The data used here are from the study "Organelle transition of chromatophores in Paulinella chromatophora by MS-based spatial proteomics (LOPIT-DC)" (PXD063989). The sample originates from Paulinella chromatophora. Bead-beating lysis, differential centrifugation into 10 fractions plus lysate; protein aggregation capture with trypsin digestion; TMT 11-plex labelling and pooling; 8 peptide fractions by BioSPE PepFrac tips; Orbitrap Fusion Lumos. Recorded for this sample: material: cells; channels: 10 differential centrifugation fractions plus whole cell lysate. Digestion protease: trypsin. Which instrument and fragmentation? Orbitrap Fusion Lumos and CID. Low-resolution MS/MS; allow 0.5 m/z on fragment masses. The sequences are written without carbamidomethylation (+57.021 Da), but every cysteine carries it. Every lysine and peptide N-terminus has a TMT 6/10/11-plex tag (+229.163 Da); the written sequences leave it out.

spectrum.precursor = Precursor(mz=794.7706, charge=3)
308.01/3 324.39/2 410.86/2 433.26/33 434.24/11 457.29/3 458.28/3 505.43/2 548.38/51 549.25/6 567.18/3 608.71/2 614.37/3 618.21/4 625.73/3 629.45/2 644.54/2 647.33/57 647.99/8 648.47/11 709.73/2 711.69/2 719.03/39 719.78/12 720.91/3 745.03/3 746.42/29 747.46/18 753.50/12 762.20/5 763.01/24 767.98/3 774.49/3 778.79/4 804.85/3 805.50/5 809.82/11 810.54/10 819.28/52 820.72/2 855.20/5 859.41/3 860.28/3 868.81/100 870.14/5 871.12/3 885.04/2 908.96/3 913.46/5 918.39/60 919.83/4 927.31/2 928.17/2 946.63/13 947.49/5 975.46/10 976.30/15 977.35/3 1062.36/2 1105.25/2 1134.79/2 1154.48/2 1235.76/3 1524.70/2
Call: IRDAEVGYTSDSIVVN[Deamidated]GK [98%]
Formula: C98[13C]8H174N24[15N]2O35 | Error: +2.3 ppm | Bond coverage: 7 of 17 | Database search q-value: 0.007 | Residues whose order the peaks leave open: I1-D3, A4-V6, G7-D11, S12-I13, G17-K18
Peak assignments:
- 433.26: y2
- 434.24: y2 iso1
- 457.29: b6^2+
- 548.38: y3
- 549.25: y3 iso1
- 614.37: b3
- 629.45: y4-18
- 647.33: y4
- 719.03: b11^2+
- 746.42: y5
- 747.46: y5 iso1
- 753.50: b12-18^2+
- 809.82: b13-18^2+
- 819.28: b13^2+
- 868.81: b14^2+
- 885.04: y15^2+
- 908.96: b15-18^2+
- 913.46: b6
- 918.39: b15^2+
- 946.63: y7
- 947.49: y7 iso1
- 975.46: b16^2+